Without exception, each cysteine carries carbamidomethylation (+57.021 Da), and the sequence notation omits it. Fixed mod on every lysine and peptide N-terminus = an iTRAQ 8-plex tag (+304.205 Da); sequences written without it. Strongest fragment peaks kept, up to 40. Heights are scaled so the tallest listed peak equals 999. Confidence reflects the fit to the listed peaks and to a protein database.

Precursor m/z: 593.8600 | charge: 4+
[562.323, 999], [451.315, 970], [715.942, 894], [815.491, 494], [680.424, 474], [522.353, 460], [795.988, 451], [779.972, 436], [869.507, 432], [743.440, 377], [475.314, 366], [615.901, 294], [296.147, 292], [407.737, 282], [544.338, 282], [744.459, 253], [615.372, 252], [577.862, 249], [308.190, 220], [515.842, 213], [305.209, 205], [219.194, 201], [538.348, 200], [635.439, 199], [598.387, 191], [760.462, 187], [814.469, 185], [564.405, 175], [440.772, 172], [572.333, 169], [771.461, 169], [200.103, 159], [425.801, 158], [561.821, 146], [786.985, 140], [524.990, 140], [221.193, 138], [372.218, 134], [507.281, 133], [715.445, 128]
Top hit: LKPN[Deamidated]GITVSAM[Oxidation]LAK, weak, 60%
Peaks accounted for: 305.209 is tag ion, 425.801 is b2++, 451.315 is y1, 522.353 is y2, 561.821 is y8-H2O++, 562.323 is y8-NH3++, 577.862 is prec-CH4SO++++, 635.439 is y3, 760.462 is b9++, 786.985 is b10-H2O++, 795.988 is b10++, 869.507 is b11++

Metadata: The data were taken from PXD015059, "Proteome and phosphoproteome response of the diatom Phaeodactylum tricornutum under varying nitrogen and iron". This sample is of Phaeodactylum tricornutum origin. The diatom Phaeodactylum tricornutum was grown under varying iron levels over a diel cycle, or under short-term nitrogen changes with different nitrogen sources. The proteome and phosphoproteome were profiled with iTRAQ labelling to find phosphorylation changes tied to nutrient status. Experimental condition: material: cells. The protease here was trypsin. Mass spectrometer: LTQ Orbitrap Velos.